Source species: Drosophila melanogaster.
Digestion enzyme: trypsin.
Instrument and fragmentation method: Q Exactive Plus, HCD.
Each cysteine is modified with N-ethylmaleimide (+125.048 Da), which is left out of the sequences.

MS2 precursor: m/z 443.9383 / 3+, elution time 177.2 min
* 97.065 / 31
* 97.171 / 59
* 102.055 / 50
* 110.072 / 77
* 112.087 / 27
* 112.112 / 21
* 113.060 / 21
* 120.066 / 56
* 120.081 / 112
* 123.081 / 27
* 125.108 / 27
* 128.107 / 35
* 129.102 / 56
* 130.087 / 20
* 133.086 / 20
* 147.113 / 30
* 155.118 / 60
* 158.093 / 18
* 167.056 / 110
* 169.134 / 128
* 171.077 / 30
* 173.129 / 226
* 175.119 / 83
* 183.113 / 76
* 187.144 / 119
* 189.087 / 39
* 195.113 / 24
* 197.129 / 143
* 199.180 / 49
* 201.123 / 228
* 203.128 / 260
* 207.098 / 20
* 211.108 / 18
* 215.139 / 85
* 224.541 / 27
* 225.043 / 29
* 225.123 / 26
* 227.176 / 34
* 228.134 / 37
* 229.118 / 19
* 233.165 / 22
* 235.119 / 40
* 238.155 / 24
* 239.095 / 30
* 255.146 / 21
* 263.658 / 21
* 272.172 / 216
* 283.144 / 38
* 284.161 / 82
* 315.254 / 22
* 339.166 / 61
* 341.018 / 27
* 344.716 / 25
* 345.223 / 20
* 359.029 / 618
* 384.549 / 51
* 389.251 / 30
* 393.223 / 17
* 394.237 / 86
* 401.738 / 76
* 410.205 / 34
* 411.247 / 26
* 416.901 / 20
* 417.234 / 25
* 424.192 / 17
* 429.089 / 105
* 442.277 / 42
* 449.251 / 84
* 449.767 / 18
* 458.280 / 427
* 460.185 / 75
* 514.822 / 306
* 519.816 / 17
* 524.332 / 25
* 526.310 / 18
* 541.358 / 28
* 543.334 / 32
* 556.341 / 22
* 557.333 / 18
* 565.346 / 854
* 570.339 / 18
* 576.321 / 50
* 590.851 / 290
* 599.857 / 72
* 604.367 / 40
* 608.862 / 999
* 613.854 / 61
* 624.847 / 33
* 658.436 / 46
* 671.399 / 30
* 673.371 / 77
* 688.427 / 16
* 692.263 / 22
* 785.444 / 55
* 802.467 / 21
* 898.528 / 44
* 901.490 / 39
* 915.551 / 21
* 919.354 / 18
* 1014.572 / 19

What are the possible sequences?
LSTLLNFLRPR
Chance of being right: 0.99

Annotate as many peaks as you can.
608.86 (y10++), 565.35 (y9++), 458.28 (y7++), 514.82 (y8++), 201.12 (b2), 173.13 (a2), 272.17 (y2), 197.13 (int. TL-H2O), 187.14 (int. TL-CO), 120.08 (immonium F), 215.14 (int. TL), 175.12 (y1), 284.16 (b3-H2O), 183.11 (b2-H2O), 401.74 (y6++), 599.86 (y10-H2O++), 785.44 (y6-NH3), 199.18 (int. LL-CO), 898.53 (y7-NH3), 189.09 (int. ST), 228.13 (int. LN), 227.18 (int. LL), 671.40 (y5-NH3), 171.08 (int. ST-H2O), 541.36 (y4), 112.09 (immonium R-NH3), 411.25 (y3-NH3), 524.33 (y4-NH3), 344.72 (y5++), 556.34 (y9-H2O++), 255.15 (y2-NH3), 915.55 (y7), 802.47 (y6), 449.77 (y7-NH3++), 158.09 (y1-NH3), 393.22 (y6-NH3++), 688.43 (y5)